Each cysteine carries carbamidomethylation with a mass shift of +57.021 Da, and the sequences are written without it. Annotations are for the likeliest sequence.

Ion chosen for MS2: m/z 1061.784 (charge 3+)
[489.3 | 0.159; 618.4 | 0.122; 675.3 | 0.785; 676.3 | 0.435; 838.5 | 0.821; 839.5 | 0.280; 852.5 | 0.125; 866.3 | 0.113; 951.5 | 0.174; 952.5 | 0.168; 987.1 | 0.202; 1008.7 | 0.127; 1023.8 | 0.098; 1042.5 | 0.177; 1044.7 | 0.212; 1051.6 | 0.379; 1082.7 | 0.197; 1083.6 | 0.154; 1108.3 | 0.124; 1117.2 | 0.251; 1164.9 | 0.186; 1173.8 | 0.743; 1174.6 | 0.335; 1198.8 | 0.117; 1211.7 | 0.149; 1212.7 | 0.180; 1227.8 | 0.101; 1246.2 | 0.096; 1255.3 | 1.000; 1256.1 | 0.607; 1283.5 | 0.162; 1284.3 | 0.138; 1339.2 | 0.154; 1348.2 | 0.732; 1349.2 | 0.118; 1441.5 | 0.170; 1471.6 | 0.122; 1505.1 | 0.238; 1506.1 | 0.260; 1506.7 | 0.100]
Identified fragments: 489.3 (y3 +WQR) | 618.4 (y4 +E) | 675.3 (y5 +G) | 838.5 (y6 +Y) | 951.5 (y7 +L) | 1211.7 (y9 +EM) | 866.3 (b15^2+) | 987.1 (b17^2+ +EL) | 1051.6 (b18^2+ +E) | 1117.2 (b19^2+ +M) | 1173.8 (b20^2+ +L) | 1255.3 (b21^2+ +Y) | 1283.5 (b22^2+ +G) | 1348.2 (b23^2+ +E) | 1441.5 (b24^2+ +W) | 1505.1 (b25^2+ +Q) | 1042.5 (b18-H2O^2+) | 1246.2 (b21-H2O^2+) | 1339.2 (b23-H2O^2+) | 676.3 (y5 M+1) | 839.5 (y6 M+1)
Peptide candidates:
1. LEYDEDDQGGKDYSDELEMLYGEWQR, 0.90
Formula: C137H195N33O53S
Monoisotopic mass: 3182.3299 Da
Cleavages seen: 10 of 25
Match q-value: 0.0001
Stretches of unproven order: L1-D15, E16-L17

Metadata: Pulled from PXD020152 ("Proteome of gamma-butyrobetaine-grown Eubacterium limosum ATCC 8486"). organism=Eubacterium limosum. Experimental condition: strain: ATCC 8486; genome: CP019962.1; material: cells; treatment: gamma-butyrobetaine as growth substrate; dose: 50 mM; medium: defined anaerobic low salt medium. Digested with trypsin. Data were collected on Orbitrap Fusion. Fragment masses are of low resolution, good to about 0.5 m/z.